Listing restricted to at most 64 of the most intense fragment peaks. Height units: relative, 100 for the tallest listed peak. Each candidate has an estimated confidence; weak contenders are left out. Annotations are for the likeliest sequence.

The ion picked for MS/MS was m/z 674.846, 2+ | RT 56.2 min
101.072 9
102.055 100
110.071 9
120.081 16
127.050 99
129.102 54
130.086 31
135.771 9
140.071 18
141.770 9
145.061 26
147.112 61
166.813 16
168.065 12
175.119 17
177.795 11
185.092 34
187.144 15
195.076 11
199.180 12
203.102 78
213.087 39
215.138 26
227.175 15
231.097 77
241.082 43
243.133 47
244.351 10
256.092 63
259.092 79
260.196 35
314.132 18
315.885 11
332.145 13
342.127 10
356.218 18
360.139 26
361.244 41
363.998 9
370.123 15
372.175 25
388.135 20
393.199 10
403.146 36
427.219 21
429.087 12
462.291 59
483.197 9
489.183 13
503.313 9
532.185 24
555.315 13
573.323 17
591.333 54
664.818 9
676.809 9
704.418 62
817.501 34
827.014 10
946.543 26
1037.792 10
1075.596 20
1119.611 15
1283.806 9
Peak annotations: y1 +K = 147.112; y2 +L = 260.196; y3 +T = 361.244; y4 +T = 462.291; y5 +E = 591.333; y6 +L = 704.418; y7 +L = 817.501; y8 +E = 946.543; b1 +(carb)-T = 145.061; b3 +EE = 403.146; b4 +E = 532.185; y1-H2O = 129.102; y1-NH3 = 130.086; y5-H2O = 573.323; b2-H2O = 256.092; ETT-H2O internal = 314.132; ETT internal = 332.145; ELL internal = 356.218; EEE-H2O internal = 370.123; EEL internal = 372.175; EEE internal = 388.135; imm E = 102.055
Sequence: (carb)-TEEELLETTLK
Assignment confidence: almost certain
Next best: none in contention
Elemental formula: C57H97N13O24
Source protein: Liver carboxylesterase 1 (CES1, P23141)
Location: 290-300
Protein's organism: Homo sapiens
Observed mass: 1347.677 Da
Residues whose order the peaks leave open: none

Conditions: Taxon: Homo sapiens. Sample details: clinical group: histologically normal; time: adult; material: monocytes; extract: basic reversed-phase peptide fractionation; method: basic reversed-phase fractionation, LTQ Orbitrap Velos; fraction: 25. enzyme=trypsin. Fragment ions were generated by HCD.